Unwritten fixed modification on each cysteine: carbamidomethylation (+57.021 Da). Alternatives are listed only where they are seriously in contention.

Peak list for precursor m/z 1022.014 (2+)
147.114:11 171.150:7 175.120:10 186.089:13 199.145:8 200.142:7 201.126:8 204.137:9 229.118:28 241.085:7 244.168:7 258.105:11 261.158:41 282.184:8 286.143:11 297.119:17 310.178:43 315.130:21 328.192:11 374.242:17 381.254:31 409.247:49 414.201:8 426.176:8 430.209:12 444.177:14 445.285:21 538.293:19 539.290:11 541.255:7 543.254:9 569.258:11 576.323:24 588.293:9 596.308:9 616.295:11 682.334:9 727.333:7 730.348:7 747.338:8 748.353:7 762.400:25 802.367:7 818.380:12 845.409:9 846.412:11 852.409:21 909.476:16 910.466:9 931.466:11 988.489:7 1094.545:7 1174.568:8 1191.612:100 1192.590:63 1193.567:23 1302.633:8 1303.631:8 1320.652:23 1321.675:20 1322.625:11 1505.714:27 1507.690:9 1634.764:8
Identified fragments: 147.114 y1 +K | 204.137 y2 +G | 261.158 y3 +G | 374.242 y4 +L | 445.285 y5 +A | 576.323 y6 +M | 762.400 y7 +W | 909.476 y8 +F | 1094.545 y10 +AN | 1191.612 y11 +P | 596.308 y11(2+) | 1320.652 y12 +E | 1505.714 y14 +GQ | 1634.764 y15 +E | 310.178 b3 +(-17.03)-QVV | 409.247 b4 +V | 538.293 b5 +E | 852.409 b8 +GQE | 1174.568 y11-NH3 | 1302.633 y12-H2O | 1303.631 y12-NH3 | 931.466 b9-H2O | 282.184 a3 | 381.254 a4 | 171.150 int. VV-CO | 186.089 int. GQ | 199.145 int. VV | 201.126 int. VE-CO | 229.118 int. VE | 286.143 int. VEG | 297.119 int. EGQ-H2O | 315.130 int. EGQ | 414.201 int. VEGQ | 430.209 int. PANF | 444.177 int. EGQE | 616.295 int. PANFW | 747.338 int. PANFWM
Top candidate: (-17.03)-QVVVEGQEPANFWMALGGK 99%
Modifications: cyclisation to pyroglutamate on the N-terminus
Formula: C93H139N23O27S
Calculated monoisotopic mass: 2041.9931 Da
Bonds covered: 14 of 18
Protein: Villin-1 (VIL1, P09327)
Protein's organism: Homo sapiens
Order not fixed by the main ion series: Q1-V3, G6-Q7, A10-N11

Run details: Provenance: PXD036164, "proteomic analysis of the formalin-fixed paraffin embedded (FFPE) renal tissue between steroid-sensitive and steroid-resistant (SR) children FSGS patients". Biological source: Homo sapiens. Recorded for this sample: material: kidney biopsy, formalin-fixed paraffin-embedded; clinical group: focal segmental glomerulosclerosis (children). The proteins had been digested by trypsin. Instrument used: Q Exactive HF. Fragmentation used: HCD.